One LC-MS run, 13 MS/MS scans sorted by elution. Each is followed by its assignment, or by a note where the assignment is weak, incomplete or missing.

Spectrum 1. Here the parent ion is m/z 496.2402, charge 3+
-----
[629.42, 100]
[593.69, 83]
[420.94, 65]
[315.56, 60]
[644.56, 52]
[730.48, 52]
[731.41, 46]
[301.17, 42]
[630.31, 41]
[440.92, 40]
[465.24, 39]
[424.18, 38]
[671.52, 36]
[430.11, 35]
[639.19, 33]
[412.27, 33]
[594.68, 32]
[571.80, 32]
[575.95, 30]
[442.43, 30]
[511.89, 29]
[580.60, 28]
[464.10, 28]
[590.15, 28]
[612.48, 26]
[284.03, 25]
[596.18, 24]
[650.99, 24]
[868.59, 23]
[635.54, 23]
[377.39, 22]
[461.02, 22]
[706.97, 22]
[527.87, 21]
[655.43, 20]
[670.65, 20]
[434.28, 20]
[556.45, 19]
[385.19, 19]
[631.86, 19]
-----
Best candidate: (+27.99)-GTDYHKQPWQAK, 0.85; something else, 0.15
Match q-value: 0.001; Protein match: Complement factor B (CFB, P00751)
What each peak is: 424.18 b10+++, 430.11 b7++, 465.24 b4+, 511.89 y8++, 593.69 y9++, 629.42 y5+, 630.31 y5+ isotope, 635.54 b10++, 650.99 y10++, 730.48 b6+

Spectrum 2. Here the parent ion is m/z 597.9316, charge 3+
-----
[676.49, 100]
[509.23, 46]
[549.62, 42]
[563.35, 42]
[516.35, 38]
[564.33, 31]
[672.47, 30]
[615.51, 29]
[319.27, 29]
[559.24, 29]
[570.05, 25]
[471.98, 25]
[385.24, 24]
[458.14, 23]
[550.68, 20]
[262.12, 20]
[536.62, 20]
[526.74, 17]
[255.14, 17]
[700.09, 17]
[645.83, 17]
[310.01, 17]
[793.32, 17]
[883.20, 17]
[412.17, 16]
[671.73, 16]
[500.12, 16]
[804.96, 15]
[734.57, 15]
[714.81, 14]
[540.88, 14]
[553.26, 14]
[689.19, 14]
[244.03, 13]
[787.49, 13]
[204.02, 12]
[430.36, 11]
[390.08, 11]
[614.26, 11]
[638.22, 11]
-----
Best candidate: C(+57.02)HTC(+57.02)QN(+0.98)GGTVILMDGK, 0.95
Protein match: Complement component C9 (C9, P02748)
What each peak is: 204.02 y2+, 319.27 y3+, 509.23 b9++, 553.26 y11++, 559.24 b4+, 563.35 y5+, 615.51 b11++, 671.73 b12++, 676.49 y6+

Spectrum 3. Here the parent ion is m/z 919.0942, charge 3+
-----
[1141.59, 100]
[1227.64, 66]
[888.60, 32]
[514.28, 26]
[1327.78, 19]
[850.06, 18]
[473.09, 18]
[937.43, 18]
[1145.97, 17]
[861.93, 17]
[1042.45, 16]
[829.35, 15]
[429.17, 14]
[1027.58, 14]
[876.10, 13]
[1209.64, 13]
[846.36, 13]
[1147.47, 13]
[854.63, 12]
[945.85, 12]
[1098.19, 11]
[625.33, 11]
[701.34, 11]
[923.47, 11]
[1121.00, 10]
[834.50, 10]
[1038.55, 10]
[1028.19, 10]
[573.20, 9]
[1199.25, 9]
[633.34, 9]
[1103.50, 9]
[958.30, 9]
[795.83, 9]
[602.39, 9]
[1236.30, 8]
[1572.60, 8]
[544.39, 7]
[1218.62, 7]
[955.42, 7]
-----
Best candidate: YHGDPMPC(+57.02)PKEDTPNSVWEPAKAK via the M+1 peak, 0.90
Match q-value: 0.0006; Protein match: Complement C1s subcomponent (C1S, P09871)
What each peak is: 473.09 b4+, 514.28 y5+, 625.33 y6-H2O+, 701.34 b6+, 829.35 y7+, 846.36 b22+++, 958.30 b8+, 1027.58 y18++, 1121.00 b19++, 1141.59 y20++, 1199.25 y21++, 1209.64 y11-NH3+, 1218.62 y22-H2O++, 1227.64 y22++, 1327.78 y12+

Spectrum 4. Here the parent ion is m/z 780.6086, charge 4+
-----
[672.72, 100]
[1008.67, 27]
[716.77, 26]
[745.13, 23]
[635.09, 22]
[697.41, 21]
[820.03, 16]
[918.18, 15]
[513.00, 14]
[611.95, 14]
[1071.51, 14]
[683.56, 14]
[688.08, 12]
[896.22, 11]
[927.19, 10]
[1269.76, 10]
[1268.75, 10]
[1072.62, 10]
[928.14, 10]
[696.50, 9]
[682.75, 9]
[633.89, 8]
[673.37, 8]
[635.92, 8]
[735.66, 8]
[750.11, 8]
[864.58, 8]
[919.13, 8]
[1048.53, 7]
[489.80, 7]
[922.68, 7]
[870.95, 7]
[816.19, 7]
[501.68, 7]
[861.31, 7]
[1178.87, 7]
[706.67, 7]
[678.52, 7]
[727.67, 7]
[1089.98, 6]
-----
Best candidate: no peptide assigned

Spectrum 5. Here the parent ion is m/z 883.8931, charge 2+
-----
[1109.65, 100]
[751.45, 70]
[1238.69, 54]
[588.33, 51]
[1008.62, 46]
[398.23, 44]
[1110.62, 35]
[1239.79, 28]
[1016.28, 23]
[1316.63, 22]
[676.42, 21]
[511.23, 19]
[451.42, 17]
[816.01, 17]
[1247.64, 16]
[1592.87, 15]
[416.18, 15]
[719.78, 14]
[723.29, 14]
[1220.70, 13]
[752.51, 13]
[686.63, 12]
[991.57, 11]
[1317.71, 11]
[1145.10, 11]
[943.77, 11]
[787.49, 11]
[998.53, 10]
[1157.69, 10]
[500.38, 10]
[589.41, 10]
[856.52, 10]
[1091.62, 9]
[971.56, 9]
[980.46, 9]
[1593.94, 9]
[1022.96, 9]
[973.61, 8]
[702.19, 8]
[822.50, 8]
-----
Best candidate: C(+57.02)Q(-17.03)GSLETQEYHLYR, 0.75; something else, 0.25
What each peak is: 398.23 b4-H2O+, 416.18 b4+, 451.42 y3+, 511.23 b5-H2O+, 588.33 y4+, 589.41 y4+ isotope, 676.42 y10++, 751.45 y5+, 752.51 y5+ isotope, 991.57 y7-NH3+, 998.53 b9-H2O+, 1008.62 y7+, 1091.62 y8-H2O+, 1109.65 y8+, 1110.62 y8+ isotope, 1220.70 y9-H2O+, 1238.69 y9+, 1239.79 y9+ isotope, 1316.63 b11+, 1317.71 b11+ isotope, 1592.87 b13+, 1593.94 b13+ isotope

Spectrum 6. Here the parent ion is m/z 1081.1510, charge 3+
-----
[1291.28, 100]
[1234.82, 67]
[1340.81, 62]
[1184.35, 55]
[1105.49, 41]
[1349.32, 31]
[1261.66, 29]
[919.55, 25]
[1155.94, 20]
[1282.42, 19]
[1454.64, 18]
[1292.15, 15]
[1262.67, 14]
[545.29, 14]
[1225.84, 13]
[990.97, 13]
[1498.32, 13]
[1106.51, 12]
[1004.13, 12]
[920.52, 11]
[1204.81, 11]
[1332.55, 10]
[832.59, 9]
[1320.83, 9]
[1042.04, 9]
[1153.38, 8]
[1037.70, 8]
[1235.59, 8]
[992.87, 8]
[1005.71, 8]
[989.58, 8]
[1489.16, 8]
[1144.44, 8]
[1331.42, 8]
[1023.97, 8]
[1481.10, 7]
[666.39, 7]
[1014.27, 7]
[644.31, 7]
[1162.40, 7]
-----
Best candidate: C(+57.02)SSNLVLTGSSEREC(+57.02)QGN(+0.98)GVWSGTEPIC(+57.02)R, 0.85; C(+57.02)SSNLVLTGSSEREC(+57.02)Q(+0.98)GNGVWSGTEPIC(+57.02)R, 0.05
Too few site-determining ions to place the modification firmly.
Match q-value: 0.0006; Protein match: Complement C2 (C2, P06681)
What each peak is, taking the likeliest candidate: 545.29 y4+, 644.31 b6-NH3+, 832.59 y7+, 919.55 y8+, 920.52 y8+ isotope, 990.97 b18++, 1004.13 y17++, 1105.49 y9+, 1155.94 y20++, 1162.40 b21++, 1184.35 y21++, 1204.81 y10+, 1234.82 y22++, 1261.66 y11+, 1262.67 y11+ isotope, 1291.28 y23++, 1340.81 y24++, 1349.32 b25++, 1454.64 y26++ or b27++

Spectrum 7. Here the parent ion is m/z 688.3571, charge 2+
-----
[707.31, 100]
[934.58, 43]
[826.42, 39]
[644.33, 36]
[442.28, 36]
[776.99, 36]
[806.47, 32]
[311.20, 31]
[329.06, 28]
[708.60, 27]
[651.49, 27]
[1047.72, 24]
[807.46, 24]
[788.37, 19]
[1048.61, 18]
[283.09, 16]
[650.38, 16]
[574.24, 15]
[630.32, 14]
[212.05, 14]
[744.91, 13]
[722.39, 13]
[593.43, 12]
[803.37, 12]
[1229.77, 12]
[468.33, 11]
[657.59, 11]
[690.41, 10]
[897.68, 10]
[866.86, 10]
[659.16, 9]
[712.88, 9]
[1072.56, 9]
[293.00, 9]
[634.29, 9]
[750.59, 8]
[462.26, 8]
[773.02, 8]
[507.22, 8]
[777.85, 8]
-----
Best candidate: (+27.99)-NSVIKVPMMNSK, 0.90
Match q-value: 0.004; Protein match: Plasma protease C1 inhibitor (SERPING1, P05155)
What each peak is: 212.05 b2-H2O+, 311.20 b3-H2O+, 329.06 b3+, 442.28 b4+, 462.26 y4-NH3+, 574.24 y10++, 593.43 y5-NH3+, 651.49 b6-H2O+, 690.41 y6-NH3+, 707.31 y6+, 788.37 y7-H2O+, 806.47 y7+, 897.68 b8+, 934.58 y8+, 1047.72 y9+, 1048.61 y9+ isotope, 1229.77 b11+

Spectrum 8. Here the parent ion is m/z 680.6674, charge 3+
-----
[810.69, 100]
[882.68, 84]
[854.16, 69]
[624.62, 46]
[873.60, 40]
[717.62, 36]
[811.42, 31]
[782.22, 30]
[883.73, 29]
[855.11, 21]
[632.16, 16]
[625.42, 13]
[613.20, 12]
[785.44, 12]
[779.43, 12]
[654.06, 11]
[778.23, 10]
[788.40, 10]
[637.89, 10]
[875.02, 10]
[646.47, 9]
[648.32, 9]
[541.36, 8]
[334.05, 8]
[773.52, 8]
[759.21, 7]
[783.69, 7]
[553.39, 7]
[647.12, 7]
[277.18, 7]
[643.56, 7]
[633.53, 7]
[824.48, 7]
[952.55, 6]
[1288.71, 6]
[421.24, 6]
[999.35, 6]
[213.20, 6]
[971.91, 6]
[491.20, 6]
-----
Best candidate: (+27.99)-TFGSGEADC(+57.02)GLRPLFEKK, 0.35; something else, 0.65
What each peak is: 277.18 b2+, 334.05 b3+, 421.24 b4+, 553.39 b11-H2O++, 624.62 y10++, 637.89 y17+++, 646.47 y5-H2O+, 717.62 y12++, 782.22 y13++, 810.69 y14++, 854.16 y15++, 873.60 y16-H2O++, 882.68 y16++

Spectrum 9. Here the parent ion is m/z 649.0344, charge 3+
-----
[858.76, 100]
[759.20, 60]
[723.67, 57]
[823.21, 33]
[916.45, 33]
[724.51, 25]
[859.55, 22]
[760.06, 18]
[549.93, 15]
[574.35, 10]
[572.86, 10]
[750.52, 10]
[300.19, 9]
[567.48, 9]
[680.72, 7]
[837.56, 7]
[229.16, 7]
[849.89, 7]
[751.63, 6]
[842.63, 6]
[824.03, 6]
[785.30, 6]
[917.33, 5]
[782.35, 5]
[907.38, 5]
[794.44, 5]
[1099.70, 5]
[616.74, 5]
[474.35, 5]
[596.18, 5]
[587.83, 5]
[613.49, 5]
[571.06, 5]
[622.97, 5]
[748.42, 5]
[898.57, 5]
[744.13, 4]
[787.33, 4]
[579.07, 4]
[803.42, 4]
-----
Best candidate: LDAQASFLPKELAAQTIK via the M+1 peak, 0.90
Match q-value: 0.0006; Protein match: Inter-alpha-trypsin inhibitor heavy chain H1 (ITIH1, P19827)
What each peak is: 229.16 b2+, 300.19 b3+, 549.93 y10++, 572.86 y16+++, 613.49 y6-H2O+, 723.67 y13++, 759.20 y14++, 823.21 y15++, 858.76 y16++, 916.45 y17++

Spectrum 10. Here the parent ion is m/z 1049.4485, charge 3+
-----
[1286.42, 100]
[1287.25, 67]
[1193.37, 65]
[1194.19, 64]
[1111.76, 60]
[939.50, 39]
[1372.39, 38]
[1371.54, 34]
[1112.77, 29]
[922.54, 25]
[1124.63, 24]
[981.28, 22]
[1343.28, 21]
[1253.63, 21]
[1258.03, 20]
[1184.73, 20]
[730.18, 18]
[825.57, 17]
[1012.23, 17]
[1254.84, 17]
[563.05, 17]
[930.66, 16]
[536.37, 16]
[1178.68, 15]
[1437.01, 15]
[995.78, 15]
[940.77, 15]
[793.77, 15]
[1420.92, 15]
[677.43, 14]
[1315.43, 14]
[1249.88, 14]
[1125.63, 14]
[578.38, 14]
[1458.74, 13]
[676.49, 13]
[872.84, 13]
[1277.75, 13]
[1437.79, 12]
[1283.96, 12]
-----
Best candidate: C(+57.02)KDGLGEYTC(+57.02)TC(+57.02)LEGFEGKN(+0.98)C(+57.02)ELFTR via the M+1 peak, 0.90
Protein match: Coagulation factor X (F10, P00742)
What each peak is: 536.37 y4+, 825.57 y6+, 872.84 b15++, 940.77 y7+, 1111.76 y18++, 1184.73 b10+, 1193.37 y19++, 1258.03 y20++, 1277.75 y21-H2O++, 1286.42 y21++, 1343.28 y22++, 1371.54 y23++, 1458.74 y12+

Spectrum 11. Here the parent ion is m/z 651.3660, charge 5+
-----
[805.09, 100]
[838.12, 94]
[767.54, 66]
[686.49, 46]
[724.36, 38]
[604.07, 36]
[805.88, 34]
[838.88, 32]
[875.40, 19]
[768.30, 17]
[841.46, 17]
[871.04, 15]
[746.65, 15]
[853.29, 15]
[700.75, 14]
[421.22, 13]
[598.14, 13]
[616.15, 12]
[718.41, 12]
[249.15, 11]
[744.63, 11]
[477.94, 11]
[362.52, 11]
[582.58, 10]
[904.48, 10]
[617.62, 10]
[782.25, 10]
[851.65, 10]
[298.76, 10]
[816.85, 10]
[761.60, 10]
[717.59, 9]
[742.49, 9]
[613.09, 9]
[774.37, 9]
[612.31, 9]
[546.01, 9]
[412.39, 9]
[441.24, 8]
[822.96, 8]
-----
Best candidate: RVAEGTQVLELPFKGDDITM(+15.99)VLILPKPEK, 0.85; something else, 0.15
What each peak is: 421.22 b8++, 477.94 b9++, 686.49 y18+++, 724.36 y19+++ or b7-H2O+, 742.49 b7+, 767.54 y20+++, 838.12 y22+++, 841.46 b8+, 871.04 b16++

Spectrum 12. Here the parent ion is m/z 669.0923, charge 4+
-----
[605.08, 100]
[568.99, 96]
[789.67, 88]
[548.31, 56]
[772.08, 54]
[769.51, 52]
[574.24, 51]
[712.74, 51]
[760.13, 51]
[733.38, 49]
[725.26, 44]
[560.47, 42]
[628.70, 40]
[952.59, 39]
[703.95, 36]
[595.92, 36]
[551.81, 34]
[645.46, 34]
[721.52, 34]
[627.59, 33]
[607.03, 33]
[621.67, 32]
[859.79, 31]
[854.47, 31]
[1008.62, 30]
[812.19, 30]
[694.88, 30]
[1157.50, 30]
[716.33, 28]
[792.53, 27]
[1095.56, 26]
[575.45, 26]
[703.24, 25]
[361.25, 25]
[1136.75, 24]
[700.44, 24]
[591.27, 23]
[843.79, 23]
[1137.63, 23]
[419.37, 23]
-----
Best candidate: LKHELTDEELQ(-17.03)SLFTNFANVVDK, 0.50; LKHELTDEELQSLFTN(-17.03)FANVVDK, 0.20; something else, 0.30
Too few site-determining ions to place the modification firmly.
What each peak is, taking the likeliest candidate: 361.25 y3+, 419.37 b7++, 548.31 b9++, 574.24 y5+, 605.08 b10++, 645.46 y6+, 703.95 b12++, 733.38 y13++, 772.08 b20+++, 792.53 y7+, 854.47 y15++ or y22+++, 1095.56 b9+, 1136.75 y10-H2O+, 1157.50 b20++

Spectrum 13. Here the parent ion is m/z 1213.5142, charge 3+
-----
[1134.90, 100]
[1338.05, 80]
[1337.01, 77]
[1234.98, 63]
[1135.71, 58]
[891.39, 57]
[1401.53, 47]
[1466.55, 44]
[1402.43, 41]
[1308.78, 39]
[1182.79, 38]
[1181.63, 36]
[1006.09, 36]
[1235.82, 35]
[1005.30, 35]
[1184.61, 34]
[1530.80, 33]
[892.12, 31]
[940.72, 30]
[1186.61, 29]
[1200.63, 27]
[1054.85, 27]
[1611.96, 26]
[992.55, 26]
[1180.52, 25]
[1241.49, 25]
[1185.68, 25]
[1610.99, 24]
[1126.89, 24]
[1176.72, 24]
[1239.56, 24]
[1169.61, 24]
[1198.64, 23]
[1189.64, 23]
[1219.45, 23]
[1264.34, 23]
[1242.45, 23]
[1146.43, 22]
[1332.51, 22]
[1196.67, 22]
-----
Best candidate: EASEC(+57.02)EEEGFSIC(+57.02)VEVN(+0.98)GKEQTMSEC(+57.02)EAGALR via the M+2 peak, 0.80; EASEC(+57.02)EEEGFSIC(+57.02)VEVNGKEQ(+0.98)TMSEC(+57.02)EAGALR via the M+2 peak, 0.05
Protein match: Complement component C7 (C7, P10643)
What each peak is, taking the likeliest candidate: 891.39 y16++, 992.55 y9+, 1005.30 y18++ or b18-H2O++, 1054.85 y19++, 1134.90 y20++, 1146.43 y30+++, 1234.98 y22++, 1308.78 y23++, 1337.01 y24++, 1401.53 y25++, 1466.55 y26++, 1530.80 y27++, 1610.99 y28++ or b28++

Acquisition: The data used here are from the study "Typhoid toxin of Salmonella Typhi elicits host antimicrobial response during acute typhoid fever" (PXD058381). Biological source: Homo sapiens. Plasma proteomics of human participants challenged with wild-type toxigenic or toxin-negative Salmonella Typhi, compared with uninfected baseline samples. The study asks which host proteins are released in response to typhoid toxin during bacteraemia. Conditions of this sample: material: blood plasma, immunodepleted of 14 abundant proteins. Enzyme: trypsin. Acquisition: CID on LTQ Orbitrap Elite. Fragment masses are of low resolution, good to about 0.5 m/z.